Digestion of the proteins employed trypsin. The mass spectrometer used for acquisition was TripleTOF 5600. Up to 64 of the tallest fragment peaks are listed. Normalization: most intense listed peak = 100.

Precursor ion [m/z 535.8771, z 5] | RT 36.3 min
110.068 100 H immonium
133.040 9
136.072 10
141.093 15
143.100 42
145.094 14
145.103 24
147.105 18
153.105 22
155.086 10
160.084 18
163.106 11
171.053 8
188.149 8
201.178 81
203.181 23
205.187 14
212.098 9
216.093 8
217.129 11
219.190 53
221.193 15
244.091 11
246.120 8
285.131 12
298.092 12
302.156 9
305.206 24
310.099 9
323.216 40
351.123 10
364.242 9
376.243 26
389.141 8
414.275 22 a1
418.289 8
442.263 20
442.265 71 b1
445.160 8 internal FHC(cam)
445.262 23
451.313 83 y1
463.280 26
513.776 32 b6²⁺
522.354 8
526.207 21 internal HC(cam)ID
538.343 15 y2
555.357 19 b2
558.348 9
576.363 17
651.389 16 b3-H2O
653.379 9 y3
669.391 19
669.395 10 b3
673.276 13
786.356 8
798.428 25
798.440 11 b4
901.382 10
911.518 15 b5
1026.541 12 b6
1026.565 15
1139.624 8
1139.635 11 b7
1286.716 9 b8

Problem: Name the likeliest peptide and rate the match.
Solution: (itraq8)-HLNEIDLFHC(cam)IDPNDSK(itraq8) (99%)

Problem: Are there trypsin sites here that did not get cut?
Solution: No.

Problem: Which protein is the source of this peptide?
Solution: Prostaglandin E synthase 3 (Ptges3, Q9R0Q7), residues 49 to 65.

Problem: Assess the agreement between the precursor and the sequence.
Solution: m/z (calc) = 535.8800; error = -5.4 ppm.

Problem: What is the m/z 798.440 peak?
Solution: For m/z 798.440, the assignment is b4: the first 4 residues (HLNE), charge 1+.